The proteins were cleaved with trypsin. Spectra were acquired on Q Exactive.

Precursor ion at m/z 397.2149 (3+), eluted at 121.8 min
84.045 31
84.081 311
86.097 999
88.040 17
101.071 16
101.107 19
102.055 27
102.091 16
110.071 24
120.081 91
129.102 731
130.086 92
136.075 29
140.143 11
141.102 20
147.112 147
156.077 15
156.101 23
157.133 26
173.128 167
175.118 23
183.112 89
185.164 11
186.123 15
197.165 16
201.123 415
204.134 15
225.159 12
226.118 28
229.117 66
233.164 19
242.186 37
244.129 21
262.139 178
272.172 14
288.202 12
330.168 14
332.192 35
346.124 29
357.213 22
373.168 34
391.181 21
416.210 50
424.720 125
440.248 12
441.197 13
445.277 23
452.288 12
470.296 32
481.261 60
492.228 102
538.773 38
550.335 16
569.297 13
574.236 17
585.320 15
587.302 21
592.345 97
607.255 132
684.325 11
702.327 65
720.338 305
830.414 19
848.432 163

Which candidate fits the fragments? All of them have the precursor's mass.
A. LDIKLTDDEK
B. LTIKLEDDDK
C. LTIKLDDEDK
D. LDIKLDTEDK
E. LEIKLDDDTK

D
Compare the matched b and y ions: 10 for A, 3 for B, 4 for C, 12 for D and 2 for E.

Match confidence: confident
What each peak is: imm. E-18 at 84.045; imm. K-17 at 84.081; imm. L/I at 86.097; imm. D at 88.040; imm. K at 101.107; imm. E at 102.055; y1-18 at 129.102; y1-17 at 130.086; y1 at 147.112; a2 at 201.123; b2 at 229.117; int(IK) at 242.186; y2-18 at 244.129; y2 at 262.139; int(DTE) at 346.124; int(DIK) at 357.213; y3-18 at 373.168; y3 at 391.181; y7-17^2 at 416.210; y7^2 at 424.720; b4-18 at 452.288; b4 at 470.296; y8^2 at 481.261; y4 at 492.228; y9^2 at 538.773; y5 at 607.255; y6-18 at 702.327; y6 at 720.338; y7-18 at 830.414; y7 at 848.432